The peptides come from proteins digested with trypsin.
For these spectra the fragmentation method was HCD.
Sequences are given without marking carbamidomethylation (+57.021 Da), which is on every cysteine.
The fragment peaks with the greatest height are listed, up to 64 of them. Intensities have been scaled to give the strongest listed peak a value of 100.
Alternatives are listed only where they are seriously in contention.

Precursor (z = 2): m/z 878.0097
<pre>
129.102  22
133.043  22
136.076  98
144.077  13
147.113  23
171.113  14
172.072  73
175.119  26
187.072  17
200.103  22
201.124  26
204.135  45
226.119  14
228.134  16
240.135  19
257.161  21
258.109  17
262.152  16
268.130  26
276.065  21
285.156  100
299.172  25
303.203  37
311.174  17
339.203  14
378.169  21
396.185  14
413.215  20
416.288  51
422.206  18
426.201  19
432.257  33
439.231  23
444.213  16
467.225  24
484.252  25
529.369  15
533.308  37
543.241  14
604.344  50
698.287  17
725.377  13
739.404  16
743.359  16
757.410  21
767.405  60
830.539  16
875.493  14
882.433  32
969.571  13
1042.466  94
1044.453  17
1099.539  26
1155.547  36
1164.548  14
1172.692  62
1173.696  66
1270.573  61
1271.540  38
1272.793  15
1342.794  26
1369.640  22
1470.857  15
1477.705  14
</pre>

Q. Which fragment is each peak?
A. 147.11 is y_1 +K, 204.14 is y_2 +G, 303.20 is y_3 +V, 416.29 is y_4 +I, 529.37 is y_5 +I, 830.54 is y_8 +TSL, 1172.69 is y_12, 1342.79 is y_14 +AV, 1470.86 is y_15 +Q, 172.07 is b_2 +NG, 285.16 is b_3 +I, 413.22 is b_4 +Q, 484.25 is b_5 +A, 129.10 is y_1-H2O, 268.13 is b_3-NH3, 396.19 is b_4-NH3, 467.23 is b_5-NH3, 144.08 is a_2, 257.16 is a_3, 228.13 is internal AVG, 299.17 is internal GIQ, 1173.70 is y_12 iso1

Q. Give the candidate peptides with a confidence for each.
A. NGIQAVGDGLTSLIIVGK, probability 0.99